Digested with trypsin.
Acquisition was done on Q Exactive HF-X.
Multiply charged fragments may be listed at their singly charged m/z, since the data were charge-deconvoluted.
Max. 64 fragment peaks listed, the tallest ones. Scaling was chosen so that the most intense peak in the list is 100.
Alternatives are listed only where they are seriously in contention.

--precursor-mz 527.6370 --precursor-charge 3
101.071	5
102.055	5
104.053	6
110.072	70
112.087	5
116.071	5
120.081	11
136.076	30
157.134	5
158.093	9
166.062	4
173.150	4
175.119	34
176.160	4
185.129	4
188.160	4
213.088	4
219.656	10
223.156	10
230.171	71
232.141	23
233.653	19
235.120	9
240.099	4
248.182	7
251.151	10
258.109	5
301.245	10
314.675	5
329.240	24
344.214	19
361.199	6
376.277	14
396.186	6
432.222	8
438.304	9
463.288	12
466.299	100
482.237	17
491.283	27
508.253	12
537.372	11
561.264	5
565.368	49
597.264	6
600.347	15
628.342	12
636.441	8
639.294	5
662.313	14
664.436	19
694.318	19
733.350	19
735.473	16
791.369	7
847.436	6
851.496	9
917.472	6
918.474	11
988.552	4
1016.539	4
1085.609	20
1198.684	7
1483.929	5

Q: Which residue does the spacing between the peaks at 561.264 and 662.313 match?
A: The residue matching the gap of 101.049 is threonine (T), residue mass 101.048.

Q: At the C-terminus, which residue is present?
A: Arginine [R].

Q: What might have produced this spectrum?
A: [TMT6plex]-VHVVALATEQER
ID confidence: 0.99

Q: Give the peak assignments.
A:
466.299: b2
230.171: tag ion
110.072: imm(H)
565.368: b3
175.119: y1
329.240: b1
733.350: y6
664.436: b4
233.653: b2 2+
735.473: b5
662.313: y5
537.372: a3
301.245: a1
158.093: y1-NH3
438.304: a2
636.441: a4
432.222: y3
917.472: y8
101.071: imm(Q)
258.109: internal-EQ
112.087: imm(R-NH3)
157.134: internal-AL-CO
561.264: y4
102.055: imm(E)
1016.539: y9
185.129: internal-AL
240.099: internal-EQ-H2O

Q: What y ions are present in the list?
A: y1, y3, y4, y5, y6, y8 and y9.